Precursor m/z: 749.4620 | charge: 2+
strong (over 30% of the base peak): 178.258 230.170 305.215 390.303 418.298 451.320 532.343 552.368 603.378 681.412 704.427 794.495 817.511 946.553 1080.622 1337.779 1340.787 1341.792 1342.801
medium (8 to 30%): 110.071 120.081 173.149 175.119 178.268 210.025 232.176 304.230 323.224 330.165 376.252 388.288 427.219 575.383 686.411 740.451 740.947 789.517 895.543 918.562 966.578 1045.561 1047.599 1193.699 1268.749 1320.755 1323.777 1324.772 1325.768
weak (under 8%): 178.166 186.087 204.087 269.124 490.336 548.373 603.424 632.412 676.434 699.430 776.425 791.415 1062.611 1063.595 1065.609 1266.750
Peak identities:
m/z 186.087: internal NA
m/z 305.215: tag ion
m/z 390.303: a1
m/z 418.298: b1
m/z 451.320: y1
m/z 532.343: b2
m/z 552.368: y2
m/z 575.383: a3
m/z 603.378: b3
m/z 676.434: a4
m/z 681.412: y3
m/z 686.411: b4-H2O
m/z 704.427: b4
m/z 740.451: p-H2O 2+
m/z 740.947: p-NH3 2+
m/z 789.517: a5
m/z 794.495: y4
m/z 817.511: b5
m/z 895.543: y5
m/z 918.562: a6
m/z 946.553: b6
m/z 966.578: y6
m/z 1047.599: b7
m/z 1062.611: y7-H2O
m/z 1063.595: y7-NH3
m/z 1080.622: y7
Best match: (+304.21)-INATLETK(+304.21)
Estimated probability: 0.99
Competing matches: none
Mods: a TMTpro tag on the N-terminus and a TMTpro tag on K8; Elemental formula: C54[13C]14H118N12[15N]4O20; Calculated mass: 1496.9059 Da; Mass error: +2.3 ppm; Share of listed intensity explained: 54%; Cleavages seen: 7 of 7; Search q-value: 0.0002; Precursor neutral mass: 1496.909 Da; Order not shown by the fragments: none

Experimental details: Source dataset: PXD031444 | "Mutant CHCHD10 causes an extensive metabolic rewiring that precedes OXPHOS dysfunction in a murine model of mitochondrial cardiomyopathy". Taxonomy: Mus musculus. The digestion used trypsin. MS2 spectra: HCD, acquired on Orbitrap Fusion Lumos.